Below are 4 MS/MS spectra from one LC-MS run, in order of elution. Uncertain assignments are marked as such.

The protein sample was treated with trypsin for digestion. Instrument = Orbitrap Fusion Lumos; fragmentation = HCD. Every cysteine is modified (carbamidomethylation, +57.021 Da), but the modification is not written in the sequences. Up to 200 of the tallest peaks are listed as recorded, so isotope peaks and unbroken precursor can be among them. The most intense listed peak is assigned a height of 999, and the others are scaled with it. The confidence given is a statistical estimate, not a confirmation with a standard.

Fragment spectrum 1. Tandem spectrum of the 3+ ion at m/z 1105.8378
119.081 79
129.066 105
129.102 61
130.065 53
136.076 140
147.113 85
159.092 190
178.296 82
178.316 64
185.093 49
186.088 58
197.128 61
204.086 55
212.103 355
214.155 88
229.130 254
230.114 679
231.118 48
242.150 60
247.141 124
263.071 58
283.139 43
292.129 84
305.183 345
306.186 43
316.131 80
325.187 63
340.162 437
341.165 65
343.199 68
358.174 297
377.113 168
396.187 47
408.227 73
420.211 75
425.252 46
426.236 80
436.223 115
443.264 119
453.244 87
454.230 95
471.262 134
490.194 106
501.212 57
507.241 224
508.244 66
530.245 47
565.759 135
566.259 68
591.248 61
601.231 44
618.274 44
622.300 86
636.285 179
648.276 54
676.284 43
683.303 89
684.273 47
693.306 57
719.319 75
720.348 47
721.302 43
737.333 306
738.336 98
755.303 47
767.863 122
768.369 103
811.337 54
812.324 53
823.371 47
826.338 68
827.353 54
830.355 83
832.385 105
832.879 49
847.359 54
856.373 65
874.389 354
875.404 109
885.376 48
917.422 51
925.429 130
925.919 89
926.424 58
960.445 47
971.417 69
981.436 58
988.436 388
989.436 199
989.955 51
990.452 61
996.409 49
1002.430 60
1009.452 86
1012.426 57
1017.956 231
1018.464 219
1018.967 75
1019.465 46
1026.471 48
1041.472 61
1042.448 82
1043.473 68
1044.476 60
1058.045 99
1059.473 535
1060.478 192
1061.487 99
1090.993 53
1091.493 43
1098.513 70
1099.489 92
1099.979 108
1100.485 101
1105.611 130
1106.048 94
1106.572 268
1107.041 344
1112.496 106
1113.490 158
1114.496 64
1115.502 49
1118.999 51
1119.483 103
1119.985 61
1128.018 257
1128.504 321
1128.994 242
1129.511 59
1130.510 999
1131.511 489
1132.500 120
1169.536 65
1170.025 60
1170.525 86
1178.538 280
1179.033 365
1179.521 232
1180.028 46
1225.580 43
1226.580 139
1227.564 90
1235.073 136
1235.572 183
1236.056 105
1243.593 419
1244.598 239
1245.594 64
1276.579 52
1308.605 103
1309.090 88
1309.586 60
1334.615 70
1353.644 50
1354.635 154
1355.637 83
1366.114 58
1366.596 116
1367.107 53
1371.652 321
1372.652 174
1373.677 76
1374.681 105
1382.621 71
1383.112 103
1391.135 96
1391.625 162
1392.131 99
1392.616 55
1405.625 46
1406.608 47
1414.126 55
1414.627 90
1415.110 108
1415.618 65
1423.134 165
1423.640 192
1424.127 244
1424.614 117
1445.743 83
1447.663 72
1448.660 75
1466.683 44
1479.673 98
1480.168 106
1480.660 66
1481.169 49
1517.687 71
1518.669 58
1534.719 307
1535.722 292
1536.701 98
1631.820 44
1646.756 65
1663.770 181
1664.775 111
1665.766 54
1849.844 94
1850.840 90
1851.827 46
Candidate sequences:
1) GATQINDMLTGYGQWEYQISANHSE(+14.02)SDSAK [very weak]
Marked peaks: b2 (129.066), y1-H2O (129.102), immonium Y (136.076), y1 (147.113), immonium W (159.092), internal GQ (186.088), b3-H2O (212.103), internal QI-CO (214.155), b3 (230.114), b3 13C (231.118), internal QI (242.150), internal YQ (292.129), y3 (305.183), y3 13C (306.186), internal WE (316.131), internal TQI-H2O (325.187), b4-H2O (340.162), b4-H2O 13C (341.165), internal TQI (343.199), b4 (358.174), y4 (420.211), a5 (443.264), b5-H2O (453.244), b5-NH3 (454.230), b5 (471.262), internal GQWE (501.212), y5 (507.241), y5 13C (508.244), y10^2+ (530.245), b7-NH3 (683.303), y7-H2O (719.319), y7 (737.333), y7 13C (738.336), y8-H2O (856.373), y8 (874.389), y9-NH3 (971.417), y9 (988.436), y9 13C (989.436), y10-H2O (1041.472), y10-NH3 (1042.448), y10 (1059.473), y10 13C (1060.478), y10 13C2 (1061.487), y11-H2O (1128.504), y11-H2O 13C (1129.511), y23^2+ (1308.605), y24^2+ (1366.114), y25-H2O^2+ (1414.126), y25-H2O^2+ 13C (1414.627), y25^2+ (1423.134), y25^2+ 13C (1423.640), b26^2+ (1448.660), y26^2+ (1479.673), y26^2+ 13C (1480.168), y26^2+ 13C2 (1480.660), y26^2+ 13C3 (1481.169)

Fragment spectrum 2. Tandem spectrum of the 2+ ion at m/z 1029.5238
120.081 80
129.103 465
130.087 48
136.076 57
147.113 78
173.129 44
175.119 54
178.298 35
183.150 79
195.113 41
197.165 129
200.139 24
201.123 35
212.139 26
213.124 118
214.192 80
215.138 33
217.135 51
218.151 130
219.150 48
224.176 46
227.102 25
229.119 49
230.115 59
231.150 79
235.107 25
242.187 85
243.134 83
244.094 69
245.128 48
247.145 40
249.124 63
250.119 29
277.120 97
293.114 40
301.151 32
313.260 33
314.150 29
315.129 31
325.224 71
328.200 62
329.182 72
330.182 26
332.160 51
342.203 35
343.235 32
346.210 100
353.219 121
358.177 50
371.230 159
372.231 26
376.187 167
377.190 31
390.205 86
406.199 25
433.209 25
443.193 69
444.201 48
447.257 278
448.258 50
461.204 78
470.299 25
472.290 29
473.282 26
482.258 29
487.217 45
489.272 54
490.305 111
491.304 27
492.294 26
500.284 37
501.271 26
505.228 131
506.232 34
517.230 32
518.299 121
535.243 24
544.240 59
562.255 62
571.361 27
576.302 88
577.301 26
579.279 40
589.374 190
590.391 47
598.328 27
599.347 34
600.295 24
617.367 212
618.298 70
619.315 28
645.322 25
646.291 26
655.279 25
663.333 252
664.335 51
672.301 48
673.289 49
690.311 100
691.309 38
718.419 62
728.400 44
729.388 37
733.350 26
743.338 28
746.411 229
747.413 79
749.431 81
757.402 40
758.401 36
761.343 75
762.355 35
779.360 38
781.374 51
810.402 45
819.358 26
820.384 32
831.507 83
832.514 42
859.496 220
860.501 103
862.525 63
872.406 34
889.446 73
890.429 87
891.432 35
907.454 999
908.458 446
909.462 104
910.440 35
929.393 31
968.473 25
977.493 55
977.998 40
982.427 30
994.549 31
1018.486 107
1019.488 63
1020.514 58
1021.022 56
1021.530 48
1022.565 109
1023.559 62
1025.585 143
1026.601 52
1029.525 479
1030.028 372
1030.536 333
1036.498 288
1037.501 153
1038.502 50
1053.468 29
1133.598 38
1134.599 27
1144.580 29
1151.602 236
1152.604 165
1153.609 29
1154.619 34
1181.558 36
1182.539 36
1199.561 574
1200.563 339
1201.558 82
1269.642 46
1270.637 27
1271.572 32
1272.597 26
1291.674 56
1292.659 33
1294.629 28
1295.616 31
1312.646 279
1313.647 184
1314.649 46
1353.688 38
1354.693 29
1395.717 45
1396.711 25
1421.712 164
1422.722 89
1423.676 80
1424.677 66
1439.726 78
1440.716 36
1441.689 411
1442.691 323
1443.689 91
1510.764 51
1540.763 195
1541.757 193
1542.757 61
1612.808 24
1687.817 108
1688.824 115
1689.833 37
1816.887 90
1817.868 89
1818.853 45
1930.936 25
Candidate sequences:
1) KIEFVEIYEPFSE(+14.02)SQAK [very weak]
Marked peaks: immonium F (120.081), y1-H2O (129.103), y1-NH3 (130.087), immonium Y (136.076), y1 (147.113), y2-H2O (200.139), y2-NH3 (201.123), a2 (214.192), internal IE-CO (215.138), internal PF-CO (217.135), y2 (218.151), internal FV-CO (219.150), b2-H2O (224.176), internal EP (227.102), internal VE (229.119), internal FS (235.107), b2 (242.187), internal IE (243.134), internal PF (245.128), internal FV (247.145), internal EF-CO (249.124), internal EF (277.120), internal YE (293.114), internal PFS-H2O (314.150), y3-H2O (328.200), y3-NH3 (329.182), y3-NH3 13C (330.182), internal PFS (332.160), internal VEI (342.203), a3 (343.235), y3 (346.210), b3-H2O (353.219), internal EFV-H2O (358.177), b3 (371.230), b3 13C (372.231), internal EFV (376.187), internal EFV 13C (377.190), internal IEF (390.205), internal EIY (406.199), internal EPFS (461.204), internal IEFV (489.272), a4 (490.305), a4 13C (491.304), b4-H2O (500.284), b4-NH3 (501.271), internal EFVE (505.228), internal EFVE 13C (506.232), b4 (518.299), internal EIYE (535.243), internal PFSE(+14.02)S (562.255), y5 (576.302), y5 13C (577.301), a5 (589.374), b5 (617.367), y6-H2O (645.322), y6 (663.333), y6 13C (664.335), internal PFSE(+14.02)SQ (690.311), internal PFSE(+14.02)SQ 13C (691.309), a6 (718.419), b6-H2O (728.400), b6-NH3 (729.388), b6 (746.411), b6 13C (747.413), y7 (810.402), b7 (859.496), b7 13C (860.501), y8-H2O (889.446), y8-NH3 (890.429), y8-NH3 13C (891.432), y8 (907.454), y8 13C (908.458), y8 13C2 (909.462), y9-H2O (1018.486), y9-H2O 13C (1019.488), parent-H2O^2+ (1020.514), parent-H2O^2+ 13C (1021.022), parent-H2O^2+ 13C2 (1021.530), b8 (1022.565), b8 13C (1023.559), parent^2+ (1029.525), parent^2+ 13C (1030.028), parent^2+ 13C2 (1030.536), y9 (1036.498), y9 13C (1037.501), y9 13C2 (1038.502), b9-H2O (1133.598), b9-H2O 13C (1134.599), b9 (1151.602), b9 13C (1152.604), b9 13C2 (1153.609), b9 13C3 (1154.619), y10-H2O (1181.558), y10-NH3 (1182.539), y10 (1199.561), y10 13C (1200.563), y10 13C2 (1201.558), y11-H2O (1294.629), y11-NH3 (1295.616), y11 (1312.646), y11 13C (1313.647), y11 13C2 (1314.649), b11 (1395.717), b11 13C (1396.711), y12-H2O (1423.676), y12-H2O 13C (1424.677), y12 (1441.689), y12 13C (1442.691), y12 13C2 (1443.689), y13 (1540.763), y13 13C (1541.757), y13 13C2 (1542.757), y14 (1687.817), y14 13C (1688.824), y14 13C2 (1689.833)

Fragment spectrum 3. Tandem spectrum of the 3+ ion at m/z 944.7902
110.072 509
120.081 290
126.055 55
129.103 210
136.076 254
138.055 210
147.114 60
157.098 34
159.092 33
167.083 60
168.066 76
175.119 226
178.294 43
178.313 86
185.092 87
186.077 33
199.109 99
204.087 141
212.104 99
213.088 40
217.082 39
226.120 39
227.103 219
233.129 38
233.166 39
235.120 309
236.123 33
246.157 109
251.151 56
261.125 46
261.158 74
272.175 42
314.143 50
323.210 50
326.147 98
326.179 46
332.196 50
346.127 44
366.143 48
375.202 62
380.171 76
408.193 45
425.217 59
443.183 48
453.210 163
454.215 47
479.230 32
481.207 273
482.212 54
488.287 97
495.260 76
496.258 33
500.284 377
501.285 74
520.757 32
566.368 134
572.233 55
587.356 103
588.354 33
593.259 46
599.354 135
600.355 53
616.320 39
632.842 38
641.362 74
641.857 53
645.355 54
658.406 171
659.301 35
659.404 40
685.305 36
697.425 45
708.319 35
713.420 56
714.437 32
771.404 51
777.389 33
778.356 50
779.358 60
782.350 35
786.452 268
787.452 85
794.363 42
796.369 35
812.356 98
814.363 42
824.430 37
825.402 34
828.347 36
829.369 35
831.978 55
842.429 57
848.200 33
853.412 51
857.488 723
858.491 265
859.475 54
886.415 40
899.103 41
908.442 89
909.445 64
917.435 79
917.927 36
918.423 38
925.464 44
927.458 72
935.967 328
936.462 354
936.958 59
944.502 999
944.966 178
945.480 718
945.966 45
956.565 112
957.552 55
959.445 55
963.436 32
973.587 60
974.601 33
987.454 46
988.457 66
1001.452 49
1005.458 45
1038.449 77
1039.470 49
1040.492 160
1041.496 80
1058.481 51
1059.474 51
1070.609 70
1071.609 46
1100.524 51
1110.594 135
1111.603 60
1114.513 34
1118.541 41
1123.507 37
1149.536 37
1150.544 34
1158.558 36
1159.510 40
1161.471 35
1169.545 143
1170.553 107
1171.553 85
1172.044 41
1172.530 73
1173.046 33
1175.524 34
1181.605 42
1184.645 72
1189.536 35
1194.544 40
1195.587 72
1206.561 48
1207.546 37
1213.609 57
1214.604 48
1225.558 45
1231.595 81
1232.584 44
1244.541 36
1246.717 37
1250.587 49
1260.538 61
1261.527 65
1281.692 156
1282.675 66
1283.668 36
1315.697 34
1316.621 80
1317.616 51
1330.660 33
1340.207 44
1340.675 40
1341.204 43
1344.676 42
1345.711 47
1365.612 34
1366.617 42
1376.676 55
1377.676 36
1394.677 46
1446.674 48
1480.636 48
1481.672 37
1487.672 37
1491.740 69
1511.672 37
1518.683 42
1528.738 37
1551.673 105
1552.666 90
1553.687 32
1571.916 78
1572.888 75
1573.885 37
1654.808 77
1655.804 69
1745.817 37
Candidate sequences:
1) ASYSM(+15.99)E(+14.02)FLKYDDAPNNVAQAVIEAR [very weak]
2) ASYSM(+15.99)EFLK(+14.02)YDDAPNNVAQAVIEAR [very weak]
3) ASYSM(+15.99)EFLKYD(+14.02)DAPNNVAQAVIEAR [very weak]
4) ASYSM(+15.99)EFLKYDD(+14.02)APNNVAQAVIEAR [very weak]
These differ only in where the modification sits.
Marked peaks (first sequence): immonium F (120.081), immonium Y (136.076), y1 (175.119), y2 (246.157), internal PNN (326.147), y3 (375.202), internal PNNV (425.217), y4 (488.287), internal PNNVA (496.258), y5 (587.356), y5 13C (588.354), y12-NH3^2+ (632.842), y6-NH3 (641.362), y7 (786.452), y7 13C (787.452), y8 (857.488), y8 13C (858.491), y9 (956.565), b17^2+ (988.457), y10 (1070.609), y10 13C (1071.609), b20-H2O^2+ (1114.513), b20^2+ (1123.507), y11 (1184.645), b10 (1250.587), y12 (1281.692), b11 (1365.612), b11 13C (1366.617), b12 (1480.636), b13-CH4SO (1487.672), b13 (1551.673), b13 13C (1552.666)

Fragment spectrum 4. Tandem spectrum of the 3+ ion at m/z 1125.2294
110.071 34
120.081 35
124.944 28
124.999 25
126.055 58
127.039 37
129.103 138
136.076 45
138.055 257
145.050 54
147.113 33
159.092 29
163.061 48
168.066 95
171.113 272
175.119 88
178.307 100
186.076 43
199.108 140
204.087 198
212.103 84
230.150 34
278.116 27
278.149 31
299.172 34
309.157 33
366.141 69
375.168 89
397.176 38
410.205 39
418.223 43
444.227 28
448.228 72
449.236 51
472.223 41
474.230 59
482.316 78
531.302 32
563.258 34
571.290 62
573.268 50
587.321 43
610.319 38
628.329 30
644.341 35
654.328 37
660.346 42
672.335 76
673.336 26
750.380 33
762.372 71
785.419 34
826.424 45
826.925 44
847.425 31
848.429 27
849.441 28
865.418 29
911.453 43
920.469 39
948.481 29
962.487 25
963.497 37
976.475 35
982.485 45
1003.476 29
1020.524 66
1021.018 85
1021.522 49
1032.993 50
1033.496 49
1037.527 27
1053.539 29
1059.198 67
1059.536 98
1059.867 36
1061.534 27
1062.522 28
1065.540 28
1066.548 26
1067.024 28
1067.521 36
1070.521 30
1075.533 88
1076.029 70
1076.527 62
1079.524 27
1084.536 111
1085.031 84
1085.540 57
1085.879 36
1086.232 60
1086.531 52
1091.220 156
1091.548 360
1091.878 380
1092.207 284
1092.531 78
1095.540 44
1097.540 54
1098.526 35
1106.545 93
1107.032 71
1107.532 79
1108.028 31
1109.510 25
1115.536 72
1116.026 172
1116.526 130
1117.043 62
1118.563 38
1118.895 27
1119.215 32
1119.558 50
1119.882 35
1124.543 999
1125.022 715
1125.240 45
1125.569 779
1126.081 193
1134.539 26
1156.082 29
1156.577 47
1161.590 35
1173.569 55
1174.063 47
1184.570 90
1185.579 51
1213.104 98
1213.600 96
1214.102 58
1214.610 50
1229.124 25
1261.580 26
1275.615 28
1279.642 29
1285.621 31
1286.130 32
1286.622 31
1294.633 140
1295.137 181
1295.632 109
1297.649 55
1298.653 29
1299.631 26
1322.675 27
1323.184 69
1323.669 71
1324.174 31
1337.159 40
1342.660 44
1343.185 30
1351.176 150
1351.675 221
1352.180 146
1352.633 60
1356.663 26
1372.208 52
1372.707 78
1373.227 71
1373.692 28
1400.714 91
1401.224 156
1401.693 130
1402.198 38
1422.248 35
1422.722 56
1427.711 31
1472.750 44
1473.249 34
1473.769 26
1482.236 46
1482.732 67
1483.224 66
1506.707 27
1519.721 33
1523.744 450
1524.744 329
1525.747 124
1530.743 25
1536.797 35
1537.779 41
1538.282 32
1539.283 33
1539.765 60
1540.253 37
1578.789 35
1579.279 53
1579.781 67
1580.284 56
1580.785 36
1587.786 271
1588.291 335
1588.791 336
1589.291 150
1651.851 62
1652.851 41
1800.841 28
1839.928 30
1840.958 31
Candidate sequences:
1) TPPNYVLYNVGDSLSTKPELSWNHELGWR picked at isotope +1 [very strong]
Formula: C154H226N40O46 | Monoisotopic mass: 3371.6575 Da | Cleavages seen: 22 of 28 | Order taken from the database: G11-D12, S13-L14, S15-T16, P18-E19, N23-H24, G27-W28
Marked peaks: immonium H (110.071), immonium Y (136.076), immonium W (159.092), a2 (171.113), y1 (175.119), b2 (199.108), b3-H2O (278.149), internal PPN (309.157), internal PNY (375.168), b4 (410.205), y3 (418.223), internal PPNY (472.223), y4 (531.302), internal PPNYV (571.290), b5 (573.268), internal PNYVL (587.321), a6 (644.341), b6-H2O (654.328), y5 (660.346), b6 (672.335), b6 13C (673.336), internal PNYVLY (750.380), y12^2+ (762.372), b7 (785.419), y13^2+ (826.424), y13^2+ 13C (826.925), y7 (911.453), y15^2+ (920.469), b8 (948.481), y17^2+ (1020.524), y17^2+ 13C (1021.018), y17^2+ 13C2 (1021.522), b9 (1062.522), y8-H2O (1079.524), y28^3+ (1091.220), y28^3+ 13C (1091.548), y28^3+ 13C2 (1091.878), y28^3+ 13C3 (1092.207), y8 (1097.540), y19^2+ (1106.545), parent-NH3^3+ (1119.215), parent-NH3^3+ 13C (1119.558), parent-NH3^3+ 13C2 (1119.882), y20^2+ (1156.082), y20^2+ 13C (1156.577), b10 (1161.590), y9 (1184.570), y9 13C (1185.579), y21^2+ (1213.104), y21^2+ 13C (1213.600), y21^2+ 13C2 (1214.102), y21^2+ 13C3 (1214.610), y10-H2O (1279.642), y22-H2O^2+ (1285.621), y22-H2O^2+ 13C (1286.130), y22-H2O^2+ 13C2 (1286.622), y22^2+ (1294.633), y22^2+ 13C (1295.137), y22^2+ 13C2 (1295.632), y10 (1297.649), y10 13C (1298.653), y23-NH3^2+ (1342.660), y23^2+ (1351.176), y23^2+ 13C (1351.675), y23^2+ 13C2 (1352.180), y24^2+ (1400.714), y24^2+ 13C (1401.224), y25^2+ (1482.236), y25^2+ 13C (1482.732), y25^2+ 13C2 (1483.224), y12-NH3 (1506.707), y12 (1523.744), y12 13C (1524.744), y12 13C2 (1525.747), y26-NH3^2+ (1530.743), y26^2+ (1539.283), y27-H2O^2+ (1578.789), y27-H2O^2+ 13C (1579.279), y27-H2O^2+ 13C2 (1579.781), y27-H2O^2+ 13C3 (1580.284), y27^2+ (1587.786), y27^2+ 13C (1588.291), y27^2+ 13C2 (1588.791), y27^2+ 13C3 (1589.291), y13 (1651.851), y13 13C (1652.851), y15 (1839.928)